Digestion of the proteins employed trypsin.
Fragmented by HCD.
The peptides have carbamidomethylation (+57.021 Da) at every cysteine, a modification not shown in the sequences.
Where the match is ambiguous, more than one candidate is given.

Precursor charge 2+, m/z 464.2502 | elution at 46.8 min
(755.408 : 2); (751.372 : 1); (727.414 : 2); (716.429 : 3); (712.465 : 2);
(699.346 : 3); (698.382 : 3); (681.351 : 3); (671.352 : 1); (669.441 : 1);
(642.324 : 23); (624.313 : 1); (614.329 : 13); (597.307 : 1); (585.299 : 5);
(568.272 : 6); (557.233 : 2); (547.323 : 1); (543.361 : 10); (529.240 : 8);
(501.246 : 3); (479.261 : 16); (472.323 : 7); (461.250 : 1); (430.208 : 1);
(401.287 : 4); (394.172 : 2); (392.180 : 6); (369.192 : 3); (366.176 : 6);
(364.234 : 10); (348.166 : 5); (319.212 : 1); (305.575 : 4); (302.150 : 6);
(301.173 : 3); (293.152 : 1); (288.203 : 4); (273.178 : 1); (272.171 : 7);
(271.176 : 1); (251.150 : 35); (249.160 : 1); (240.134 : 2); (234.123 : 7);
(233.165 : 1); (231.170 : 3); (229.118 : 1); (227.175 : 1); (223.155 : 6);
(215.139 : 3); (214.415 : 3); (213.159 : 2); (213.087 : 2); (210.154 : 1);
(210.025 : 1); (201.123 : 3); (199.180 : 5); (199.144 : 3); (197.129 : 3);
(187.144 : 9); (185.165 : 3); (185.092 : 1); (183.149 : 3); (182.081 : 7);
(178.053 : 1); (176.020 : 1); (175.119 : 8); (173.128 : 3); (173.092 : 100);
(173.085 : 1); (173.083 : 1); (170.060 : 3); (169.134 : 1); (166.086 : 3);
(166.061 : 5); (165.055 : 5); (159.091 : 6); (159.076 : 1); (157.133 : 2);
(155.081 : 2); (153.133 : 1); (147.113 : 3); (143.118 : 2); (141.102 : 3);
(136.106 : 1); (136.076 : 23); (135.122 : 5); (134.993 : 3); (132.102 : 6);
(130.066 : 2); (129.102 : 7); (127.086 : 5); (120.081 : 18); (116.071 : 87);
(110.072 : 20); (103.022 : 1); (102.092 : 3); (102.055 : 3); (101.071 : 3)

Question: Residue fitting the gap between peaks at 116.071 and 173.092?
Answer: Gap of 57.021 observed, consistent with residue mass 57.021 for glycine (G).

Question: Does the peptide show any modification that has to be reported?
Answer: No, none.

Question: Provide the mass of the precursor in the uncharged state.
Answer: The value is 926.486 Da, the product of (m/z − 1.00728) and 2.

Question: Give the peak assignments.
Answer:
y1 116.071
y2 173.092
b2 251.150
b3 364.234
b4 479.261
b4(2+) 240.134
b5 642.324
b6 755.408
y2-18 155.081
b4-18 461.250
b5-18 624.313
a2 223.155
a5 614.329
a6 727.414
int LD-28 201.123
int LD 229.118
int HLD 366.176
int LDY 392.180
int HLDY 529.240
imm(H) 110.072
imm(Y) 136.076

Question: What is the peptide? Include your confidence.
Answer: LHLDYIGP (prob. 98%)